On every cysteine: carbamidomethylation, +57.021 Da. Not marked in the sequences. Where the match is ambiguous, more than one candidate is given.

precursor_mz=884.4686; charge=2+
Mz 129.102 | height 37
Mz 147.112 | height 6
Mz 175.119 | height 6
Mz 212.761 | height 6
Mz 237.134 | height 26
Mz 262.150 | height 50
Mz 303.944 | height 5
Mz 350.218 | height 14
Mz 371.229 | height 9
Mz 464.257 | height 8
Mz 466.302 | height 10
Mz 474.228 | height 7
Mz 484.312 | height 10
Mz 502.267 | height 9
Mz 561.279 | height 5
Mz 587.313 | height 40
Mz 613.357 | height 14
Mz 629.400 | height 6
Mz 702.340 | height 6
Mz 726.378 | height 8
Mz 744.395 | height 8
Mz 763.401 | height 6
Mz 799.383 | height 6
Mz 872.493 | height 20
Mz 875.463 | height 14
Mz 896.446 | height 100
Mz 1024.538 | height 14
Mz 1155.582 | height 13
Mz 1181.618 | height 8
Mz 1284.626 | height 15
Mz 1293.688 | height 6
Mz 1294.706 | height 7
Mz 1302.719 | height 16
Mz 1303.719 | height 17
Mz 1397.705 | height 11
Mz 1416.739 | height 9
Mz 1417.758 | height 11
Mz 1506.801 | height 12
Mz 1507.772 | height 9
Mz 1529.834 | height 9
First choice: EIKLEMKPPDIPDSR
ID confidence: confident, 99%
Formula: C77H130N20O25S
Calculated mass: 1766.9237 Da
Precursor mass error: -0.6 ppm
Share of listed intensity explained: 65%
Bonds covered: 11 of 14
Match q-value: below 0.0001
Residues the ladder does not order: E1-I2, P12-D13
Interpreted peaks:
mz,ion
175.119,y1
262.150,y2
371.229,b3
466.302,b4-H2O
474.228,y4
484.312,b4
502.267,int KLEM
587.313,y5
613.357,b5
702.340,y6
726.378,b6-H2O
744.395,b6
763.401,y13^2
872.493,b7
875.463,parent-H2O^2
896.446,y8
1024.538,y9
1155.582,y10
1181.618,b10
1284.626,y11
1294.706,b11
1397.705,y12

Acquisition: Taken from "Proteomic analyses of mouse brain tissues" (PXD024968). The analysed material came from Mus musculus. The protease here was trypsin. Fragmentation by HCD; spectra measured on Q Exactive HF.